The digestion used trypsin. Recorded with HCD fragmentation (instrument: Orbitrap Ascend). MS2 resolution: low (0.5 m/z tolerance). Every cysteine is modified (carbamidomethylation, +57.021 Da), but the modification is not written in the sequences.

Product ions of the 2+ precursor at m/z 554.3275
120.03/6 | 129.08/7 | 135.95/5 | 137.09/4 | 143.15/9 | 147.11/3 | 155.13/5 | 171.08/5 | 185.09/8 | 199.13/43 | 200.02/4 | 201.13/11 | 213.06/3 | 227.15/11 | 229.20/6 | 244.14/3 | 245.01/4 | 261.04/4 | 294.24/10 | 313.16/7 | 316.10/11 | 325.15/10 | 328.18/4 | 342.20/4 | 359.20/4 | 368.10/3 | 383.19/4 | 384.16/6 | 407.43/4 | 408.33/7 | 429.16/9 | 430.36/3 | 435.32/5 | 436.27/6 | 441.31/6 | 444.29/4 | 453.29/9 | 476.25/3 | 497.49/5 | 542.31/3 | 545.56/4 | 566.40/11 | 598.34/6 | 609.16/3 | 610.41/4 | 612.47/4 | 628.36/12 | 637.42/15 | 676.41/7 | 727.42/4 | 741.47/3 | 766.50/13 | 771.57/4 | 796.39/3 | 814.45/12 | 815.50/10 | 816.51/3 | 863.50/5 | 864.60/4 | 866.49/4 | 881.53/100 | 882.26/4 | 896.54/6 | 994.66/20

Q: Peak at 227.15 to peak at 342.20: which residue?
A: gap=115.05; residue=aspartate (D); residue mass=115.03

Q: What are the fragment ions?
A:
155.13: y1+ +K[Label:13C(6)15N(2)]
566.40: y5+
637.42: y6+ +A
766.50: y7+ +E
881.53: y8+ +D
441.31: y8++
994.66: y9+ +L
227.15: b2+ +LL
342.20: b3+ +D
542.31: b5+ +EA
435.32: y4-H2O+
436.27: y4-NH3+
863.50: y8-H2O+
199.13: a2+
325.15: y3+ or b3-NH3+
453.29: y4+ or b4-H2O+

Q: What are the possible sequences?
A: LLDEAIQAVK[Label:13C(6)15N(2)] (prob. 99%)

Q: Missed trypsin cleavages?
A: No.